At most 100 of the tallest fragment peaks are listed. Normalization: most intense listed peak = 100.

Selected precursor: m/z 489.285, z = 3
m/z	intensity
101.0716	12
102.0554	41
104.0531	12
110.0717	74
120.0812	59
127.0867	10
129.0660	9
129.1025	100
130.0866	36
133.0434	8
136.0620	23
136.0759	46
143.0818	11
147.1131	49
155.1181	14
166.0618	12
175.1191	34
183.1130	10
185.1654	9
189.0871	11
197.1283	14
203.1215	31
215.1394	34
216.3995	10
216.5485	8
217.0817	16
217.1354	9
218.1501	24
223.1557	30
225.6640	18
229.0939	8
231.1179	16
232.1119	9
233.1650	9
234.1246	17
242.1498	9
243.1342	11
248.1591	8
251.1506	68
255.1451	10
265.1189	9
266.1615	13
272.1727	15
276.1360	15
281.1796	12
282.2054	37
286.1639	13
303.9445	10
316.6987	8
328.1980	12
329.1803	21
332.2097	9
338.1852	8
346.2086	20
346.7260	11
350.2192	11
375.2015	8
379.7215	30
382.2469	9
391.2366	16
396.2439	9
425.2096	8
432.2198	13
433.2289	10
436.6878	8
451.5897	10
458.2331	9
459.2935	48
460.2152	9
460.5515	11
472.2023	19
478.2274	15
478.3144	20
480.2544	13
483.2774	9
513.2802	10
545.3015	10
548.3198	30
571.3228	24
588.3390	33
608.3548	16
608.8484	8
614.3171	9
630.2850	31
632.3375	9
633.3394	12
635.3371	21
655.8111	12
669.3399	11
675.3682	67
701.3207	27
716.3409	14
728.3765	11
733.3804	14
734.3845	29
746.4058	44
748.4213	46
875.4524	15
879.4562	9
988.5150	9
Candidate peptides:
  LHKVIEASEIQAK (0.98)
Calculated mass: 1464.8300 Da; Bond coverage: 11 of 12; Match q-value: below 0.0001; Precursor neutral mass: 1464.833 Da
What each peak is:
101.0716	immonium Q
102.0554	immonium E
110.0717	immonium H
129.1025	y1-H2O
130.0866	y1-NH3
147.1131	y1
218.1501	y2
223.1557	a2
251.1506	b2
328.1980	y3-H2O
329.1803	y3-NH3
338.1852	y6 2+
346.2086	y3
396.2439	b7 2+
451.5897	y12 3+
459.2935	y4
478.3144	b4
483.2774	prec-H2O 3+
588.3390	y5
608.3548	y11 2+
675.3682	y6
746.4058	y7
875.4524	y8

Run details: The biological material was derived from Mus musculus. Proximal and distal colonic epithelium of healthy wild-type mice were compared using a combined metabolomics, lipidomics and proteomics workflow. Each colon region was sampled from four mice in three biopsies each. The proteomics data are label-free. Recorded for this sample: genotype: wild type; health: healthy. The proteins had been digested by trypsin. Mass spectrometer: Q Exactive HF-X. Fragmentation method: HCD.